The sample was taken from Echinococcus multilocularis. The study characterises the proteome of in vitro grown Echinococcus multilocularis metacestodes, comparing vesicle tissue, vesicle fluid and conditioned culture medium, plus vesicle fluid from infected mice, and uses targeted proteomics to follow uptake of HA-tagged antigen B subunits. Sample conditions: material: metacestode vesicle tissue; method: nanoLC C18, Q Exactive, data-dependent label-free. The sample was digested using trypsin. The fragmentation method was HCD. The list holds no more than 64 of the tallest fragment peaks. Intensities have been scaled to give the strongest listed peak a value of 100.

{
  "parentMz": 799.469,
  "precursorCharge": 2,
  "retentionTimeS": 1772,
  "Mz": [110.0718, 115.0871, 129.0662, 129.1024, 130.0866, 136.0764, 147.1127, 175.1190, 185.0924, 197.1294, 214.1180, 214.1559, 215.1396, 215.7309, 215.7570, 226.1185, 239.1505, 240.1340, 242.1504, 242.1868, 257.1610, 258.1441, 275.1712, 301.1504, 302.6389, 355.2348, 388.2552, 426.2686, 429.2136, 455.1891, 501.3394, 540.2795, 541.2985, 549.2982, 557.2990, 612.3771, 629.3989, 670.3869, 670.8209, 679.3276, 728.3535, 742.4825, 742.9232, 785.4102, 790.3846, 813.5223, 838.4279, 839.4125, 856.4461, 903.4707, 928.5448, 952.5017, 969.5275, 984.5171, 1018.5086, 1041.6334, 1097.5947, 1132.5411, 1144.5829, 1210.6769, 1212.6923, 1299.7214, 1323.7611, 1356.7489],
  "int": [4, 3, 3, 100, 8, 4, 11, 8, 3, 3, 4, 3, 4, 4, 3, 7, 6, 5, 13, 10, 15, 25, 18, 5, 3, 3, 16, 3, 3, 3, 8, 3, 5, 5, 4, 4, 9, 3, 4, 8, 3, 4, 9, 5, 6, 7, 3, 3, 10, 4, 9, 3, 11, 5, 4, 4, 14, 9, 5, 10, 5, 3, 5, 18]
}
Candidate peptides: {"LKGSGNLDAIQIIQK": "firm, 99%"}
PTMs: none | Monoisotopic mass: 1596.9199 Da | Matched intensity: 74% | Protein match: T-complex protein 1 subunit beta (EmuJ_000702700, A0A068Y3Z8) | Order not fixed by the main ion series: G5-N6
Matched peaks: y1 (147.1127); y2 (275.1712); y3 (388.2552); y4 (501.3394); y5 (629.3989); y6 (742.4825); y7 (813.5223); y8 (928.5448); y9 (1041.6334); y11 (1212.6923); y12 (1299.7214); y13 (1356.7489); y14^2+ (742.9232); b2 (242.1868); b6 (557.2990); b7 (670.3869); b8 (785.4102); b9 (856.4461); b10 (969.5275); b11 (1097.5947); b11^2+ (549.2982); b12 (1210.6769); b13 (1323.7611); y1-H2O (129.1024); y1-NH3 (130.0866); y2-H2O (257.1610); y2-NH3 (258.1441); y5-NH3 (612.3771); b6-NH3 (540.2795); b10-NH3 (952.5017); IQ-CO internal (214.1559); IQ internal (242.1504); IQI internal (355.2348); AIQI internal (426.2686)